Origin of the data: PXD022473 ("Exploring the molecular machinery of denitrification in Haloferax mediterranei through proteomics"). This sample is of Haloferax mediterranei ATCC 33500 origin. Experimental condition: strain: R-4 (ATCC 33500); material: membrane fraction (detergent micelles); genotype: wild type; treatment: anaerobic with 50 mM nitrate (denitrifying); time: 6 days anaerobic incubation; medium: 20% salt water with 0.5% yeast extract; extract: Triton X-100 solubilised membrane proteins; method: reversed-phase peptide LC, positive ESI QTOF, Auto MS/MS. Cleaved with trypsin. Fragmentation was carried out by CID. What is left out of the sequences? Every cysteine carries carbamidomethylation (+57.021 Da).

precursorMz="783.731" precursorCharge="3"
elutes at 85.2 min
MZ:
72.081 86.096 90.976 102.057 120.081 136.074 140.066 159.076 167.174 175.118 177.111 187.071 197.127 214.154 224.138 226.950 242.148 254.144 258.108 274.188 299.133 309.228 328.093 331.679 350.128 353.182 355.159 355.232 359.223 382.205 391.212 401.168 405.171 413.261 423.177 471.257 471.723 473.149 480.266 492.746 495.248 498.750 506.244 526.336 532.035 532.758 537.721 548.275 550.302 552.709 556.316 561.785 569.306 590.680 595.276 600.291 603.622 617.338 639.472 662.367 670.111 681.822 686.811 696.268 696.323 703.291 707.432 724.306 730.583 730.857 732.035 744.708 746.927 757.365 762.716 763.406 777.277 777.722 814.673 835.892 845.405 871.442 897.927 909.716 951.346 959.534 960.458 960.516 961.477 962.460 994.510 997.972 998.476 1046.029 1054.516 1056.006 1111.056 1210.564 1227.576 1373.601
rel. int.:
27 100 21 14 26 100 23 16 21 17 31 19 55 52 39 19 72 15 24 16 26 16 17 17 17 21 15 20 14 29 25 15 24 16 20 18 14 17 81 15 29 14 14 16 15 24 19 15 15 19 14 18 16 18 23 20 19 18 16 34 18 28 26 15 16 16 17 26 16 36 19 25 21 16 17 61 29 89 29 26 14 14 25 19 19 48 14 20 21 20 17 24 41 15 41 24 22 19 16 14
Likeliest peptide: QLIAETAVESYYPVTPYAGVR and a sodium ion in place of a proton (+21.982 Da), position not fixed by the fragments
Conf.: 0.90
From protein: Adhesin (znuA, I3R775)
Organism: Haloferax mediterranei
Observed mass: 2348.171 Da
Matched peaks: 72.081 -> imm(V); 86.096 -> imm(L/I); 136.074 -> imm(Y); 175.118 -> y1; 197.127 -> internal-PV; 214.154 -> a2; 224.138 -> b2-H2O; 242.148 -> b2; 274.188 -> y2; 331.679 -> y6++; 355.232 -> b3; 382.205 -> y7++; 471.257 -> y9-H2O++; 480.266 -> y9++; 548.275 -> y5-NH3; 662.367 -> y6; 763.406 -> y7; 777.722 -> precursor-H2O+++; 897.927 -> y16++; 959.534 -> y9; 960.458 -> b9-NH3; 962.460 -> y17++; 997.972 -> y18++; 998.476 -> y18++ 13C; 1054.516 -> y19++; 1111.056 -> y20++; 1210.564 -> b11-NH3; 1227.576 -> b11; 1373.601 -> b12-NH3